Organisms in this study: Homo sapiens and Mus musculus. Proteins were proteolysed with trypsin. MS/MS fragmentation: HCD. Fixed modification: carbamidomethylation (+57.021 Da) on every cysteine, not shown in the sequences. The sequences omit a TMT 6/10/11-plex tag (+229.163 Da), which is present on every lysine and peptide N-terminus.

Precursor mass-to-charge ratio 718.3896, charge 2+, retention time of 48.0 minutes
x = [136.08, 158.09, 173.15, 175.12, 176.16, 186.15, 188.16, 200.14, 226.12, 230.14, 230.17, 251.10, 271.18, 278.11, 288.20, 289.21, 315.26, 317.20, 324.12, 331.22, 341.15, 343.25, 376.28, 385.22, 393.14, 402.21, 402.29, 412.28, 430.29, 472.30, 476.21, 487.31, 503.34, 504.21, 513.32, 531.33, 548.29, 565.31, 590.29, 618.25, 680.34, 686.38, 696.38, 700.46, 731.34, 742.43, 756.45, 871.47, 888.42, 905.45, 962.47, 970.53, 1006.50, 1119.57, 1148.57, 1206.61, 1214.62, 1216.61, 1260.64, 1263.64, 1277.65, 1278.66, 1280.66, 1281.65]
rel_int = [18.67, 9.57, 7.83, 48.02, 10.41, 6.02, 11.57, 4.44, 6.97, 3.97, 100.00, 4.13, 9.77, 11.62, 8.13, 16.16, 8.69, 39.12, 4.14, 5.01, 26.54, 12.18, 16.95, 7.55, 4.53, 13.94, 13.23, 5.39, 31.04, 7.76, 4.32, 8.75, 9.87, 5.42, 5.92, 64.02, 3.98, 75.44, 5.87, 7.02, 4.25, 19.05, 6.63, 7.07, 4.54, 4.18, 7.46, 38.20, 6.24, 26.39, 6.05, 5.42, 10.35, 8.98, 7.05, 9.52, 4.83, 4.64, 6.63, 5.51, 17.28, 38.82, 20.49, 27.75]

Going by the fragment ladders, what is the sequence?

With a charge of 2+, the precursor at m/z 718.3896 amounts to 1434.765 Da as a neutral molecule.

The y ions, taken from the C-terminus, build up from water plus a proton (19.018):
y1 175.12: +156.10 = R
y2 288.20: +113.08 = L/I
y4 565.31: +277.11 = possibly N + Y
y5 680.34: +115.03 = D
y7 905.45: +225.11 = possibly P + Q
y8 1006.50: +101.05 = T
y9 1119.57: +113.07 = L/I
From the last y ion to the intact peptide (MH+): 316.20 = S with the terminal +229.16

In the b series, reading runs from the N-terminus and begins at a proton (1.007):
b1 317.20: +316.19 = S with the terminal +229.16
b2 430.29: +113.09 = L/I
b3 531.33: +101.04 = T
b5 756.45: +225.12 = possibly P + Q
b6 871.47: +115.02 = D
b8 1148.57: +277.10 = possibly N + Y
Step from the last b ion to MH+ less water: 269.19 = possibly L/I + R

So far the sequence reads SLT<gap 225.12>D<gap 277.10>LR, with masses in place of the unread parts. Each L may be isoleucine.

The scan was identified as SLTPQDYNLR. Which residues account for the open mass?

Gap 225.12 -> PQ (225.111)
Gap 277.10 -> YN (277.106)
Peptide mass: 1434.767 Da (calculated).

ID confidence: 99%
Ion assignments:
immonium Y	136.08
y1-NH3	158.09
y1	175.12
PQ internal	226.12
tag ion	230.17
y2-NH3	271.18
YN internal	278.11
y2	288.20
a1	289.21
b1	317.20
PQD internal	341.15
y3-NH3	385.22
DYN internal	393.14
a2	402.29
b2-H2O	412.28
b2	430.29
a3	503.34
PQDY internal	504.21
b3-H2O	513.32
b3	531.33
y4-NH3	548.29
y4	565.31
PQDYN internal	618.25
y5	680.34
PQDYNL internal	731.34
b5	756.45
b6	871.47
y7-NH3	888.42
y7	905.45
y8	1006.50
y9	1119.57
b8	1148.57